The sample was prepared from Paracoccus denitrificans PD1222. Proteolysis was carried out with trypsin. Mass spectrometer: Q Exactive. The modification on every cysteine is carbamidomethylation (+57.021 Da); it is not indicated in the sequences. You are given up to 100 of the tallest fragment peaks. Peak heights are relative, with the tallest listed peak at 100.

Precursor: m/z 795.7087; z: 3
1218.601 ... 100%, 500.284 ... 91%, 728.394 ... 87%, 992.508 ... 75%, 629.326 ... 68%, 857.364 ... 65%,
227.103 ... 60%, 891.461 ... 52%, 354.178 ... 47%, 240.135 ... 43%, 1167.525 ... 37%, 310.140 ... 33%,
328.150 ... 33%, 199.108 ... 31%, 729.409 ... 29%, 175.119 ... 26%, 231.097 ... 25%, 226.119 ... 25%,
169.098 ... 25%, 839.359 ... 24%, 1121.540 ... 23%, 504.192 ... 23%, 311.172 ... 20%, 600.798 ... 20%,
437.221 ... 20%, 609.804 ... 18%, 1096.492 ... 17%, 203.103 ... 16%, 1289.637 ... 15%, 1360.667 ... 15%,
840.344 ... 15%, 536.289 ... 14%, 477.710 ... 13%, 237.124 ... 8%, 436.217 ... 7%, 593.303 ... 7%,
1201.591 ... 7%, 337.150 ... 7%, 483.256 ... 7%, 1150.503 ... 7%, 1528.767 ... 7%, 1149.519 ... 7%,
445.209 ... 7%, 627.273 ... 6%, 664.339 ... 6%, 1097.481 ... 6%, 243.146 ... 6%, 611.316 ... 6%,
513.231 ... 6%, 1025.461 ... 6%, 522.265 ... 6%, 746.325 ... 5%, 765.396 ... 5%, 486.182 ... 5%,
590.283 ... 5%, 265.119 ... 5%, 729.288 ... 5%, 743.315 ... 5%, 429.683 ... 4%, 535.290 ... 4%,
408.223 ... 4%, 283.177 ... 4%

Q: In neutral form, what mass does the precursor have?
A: 2384.104 Da, i.e. (m/z − 1.00728) × 3.

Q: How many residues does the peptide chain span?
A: A total of 22 residues.

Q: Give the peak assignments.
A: [(175.119, "y1 +R"), (500.284, "y4 +PVE"), (629.326, "y5 +E"), (728.394, "y6 +V"), (891.461, "y7 +Y"), (992.508, "y8 +T"), (1121.540, "y9 +E"), (1218.601, "y10 +P"), (609.804, "y10^2+"), (1289.637, "y11 +A"), (1360.667, "y12 +A"), (1528.767, "y14 +PA"), (231.097, "b2 +TE"), (504.192, "b5 +GTD"), (857.364, "b8 +PQQ"), (1025.461, "b10 +PA"), (1096.492, "b11 +A"), (1167.525, "b12 +A"), (483.256, "y4-17"), (611.316, "y5-18"), (437.221, "y7-18^2+"), (600.798, "y10-18^2+"), (486.182, "b5-18"), (839.359, "b8-18"), (840.344, "b8-17"), (1149.519, "b12-18"), (1150.503, "b12-17"), (203.103, "a2"), (169.098, "internal PA"), (199.108, "internal PE-28"), (226.119, "internal PQ"), (227.103, "internal PE"), (237.124, "internal TY-28"), (240.135, "internal PAA"), (265.119, "internal TY"), (310.140, "internal PET-18"), (311.172, "internal PAAA"), (328.150, "internal PET"), (354.178, "internal PQQ"), (408.223, "internal PAAAP"), (522.265, "internal PQQPA"), (590.283, "internal PETYV"), (593.303, "internal PQQPAA")]

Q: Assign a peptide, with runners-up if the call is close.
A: TEGTDPQQPAAAPETYVEPVER 99%

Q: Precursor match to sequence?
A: m/z calculated: 795.7117. Resulting error: -3.7 ppm.

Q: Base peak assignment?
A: Identity of m/z 1218.601: y10 - the last 10 residues (PETYVEPVER), charge 1+.

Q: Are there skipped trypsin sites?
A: None were missed.